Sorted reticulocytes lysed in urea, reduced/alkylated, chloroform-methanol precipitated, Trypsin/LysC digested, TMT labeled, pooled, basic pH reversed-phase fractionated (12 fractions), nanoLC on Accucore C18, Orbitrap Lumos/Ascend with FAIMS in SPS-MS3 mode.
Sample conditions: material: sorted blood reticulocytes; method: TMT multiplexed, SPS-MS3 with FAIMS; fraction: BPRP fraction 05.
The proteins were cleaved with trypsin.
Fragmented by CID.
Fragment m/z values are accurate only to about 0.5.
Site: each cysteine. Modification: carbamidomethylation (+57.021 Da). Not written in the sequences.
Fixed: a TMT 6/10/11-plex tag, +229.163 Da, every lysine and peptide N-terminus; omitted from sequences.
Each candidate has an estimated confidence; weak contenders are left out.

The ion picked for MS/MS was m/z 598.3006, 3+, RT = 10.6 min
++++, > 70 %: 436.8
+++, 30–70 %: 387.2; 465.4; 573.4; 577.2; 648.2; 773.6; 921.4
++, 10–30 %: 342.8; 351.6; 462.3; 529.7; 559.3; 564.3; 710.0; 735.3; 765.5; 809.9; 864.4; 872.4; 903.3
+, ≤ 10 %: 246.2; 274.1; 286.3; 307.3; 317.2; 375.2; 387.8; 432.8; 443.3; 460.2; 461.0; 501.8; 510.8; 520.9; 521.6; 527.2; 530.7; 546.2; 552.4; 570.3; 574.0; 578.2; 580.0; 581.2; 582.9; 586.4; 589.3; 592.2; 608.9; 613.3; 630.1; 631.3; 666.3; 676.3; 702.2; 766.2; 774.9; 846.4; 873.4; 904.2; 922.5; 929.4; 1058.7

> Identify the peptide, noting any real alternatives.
{"AAATSAAVGESADSEAR": 0.99}

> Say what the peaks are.
246.2 y2, 375.2 y3, 432.8 y8 2+, 436.8 b8 2+, 443.3 b3, 462.3 y4, 465.4 b9 2+, 510.8 y10 2+, 529.7 b10 2+, 546.2 y11 2+, 559.3 y5-H2O, 564.3 b11-H2O 2+, 573.4 b11 2+, 577.2 y5, 578.2 y5 iso1, 608.9 b12 2+, 648.2 y6, 666.3 b13 2+, 710.0 b14 2+, 735.3 y7, 765.5 b15-H2O 2+, 773.6 b7, 809.9 b16 2+, 864.4 y8, 921.4 y9, 922.5 y9 iso1, 1058.7 b10

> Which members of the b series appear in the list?
b3, b7, b8, b9, b10, b11, b12, b13, b14 and b16.